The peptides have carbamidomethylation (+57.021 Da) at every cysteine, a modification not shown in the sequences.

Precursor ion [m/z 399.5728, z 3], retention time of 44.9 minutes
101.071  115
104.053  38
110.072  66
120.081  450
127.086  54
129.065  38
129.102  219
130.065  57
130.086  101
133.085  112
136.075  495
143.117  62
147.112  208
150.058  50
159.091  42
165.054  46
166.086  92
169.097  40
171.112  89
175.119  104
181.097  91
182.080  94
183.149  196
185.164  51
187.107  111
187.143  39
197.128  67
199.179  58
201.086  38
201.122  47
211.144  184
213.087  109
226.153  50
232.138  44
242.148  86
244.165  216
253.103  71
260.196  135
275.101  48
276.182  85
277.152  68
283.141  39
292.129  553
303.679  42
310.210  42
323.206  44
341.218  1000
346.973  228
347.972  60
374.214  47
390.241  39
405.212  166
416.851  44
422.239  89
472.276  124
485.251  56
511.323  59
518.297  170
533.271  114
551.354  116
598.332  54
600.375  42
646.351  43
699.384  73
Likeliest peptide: YQIQIPLPPK
Confidence: 0.99
PTMs: none | Chemical formula: C58H93N13O14 | Theoretical neutral mass: 1195.6965 Da | Mass error: +0.1 ppm | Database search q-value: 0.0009 | Precursor neutral mass: 1195.697 Da | Residues the ladder does not order: Y1-Q2, P6-L7
Fragment annotation: 101.07 is immonium Q, 129.10 is y1-H2O, 130.09 is y1-NH3, 136.08 is immonium Y, 147.11 is y1, 171.11 is y3++, 183.15 is int(IP-CO), 211.14 is int(IP), 226.15 is y2-H2O, 242.15 is int(QI), 244.17 is y2, 275.10 is b2-NH3, 276.18 is y5++, 292.13 is b2, 323.21 is y3-H2O, 341.22 is y3, 405.21 is b3, 533.27 is b4, 551.35 is y5, 646.35 is b5

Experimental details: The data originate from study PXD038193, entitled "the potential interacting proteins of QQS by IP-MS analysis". The biological source of the sample is Arabidopsis thaliana. Experimental condition: material: anthers; time: flower stage 12-15; genotype: QQS overexpression (35S:QQS-Flag); extract: anti-FLAG immunoprecipitation. Digest: trypsin. MS instrument: LTQ | fragmentation: HCD.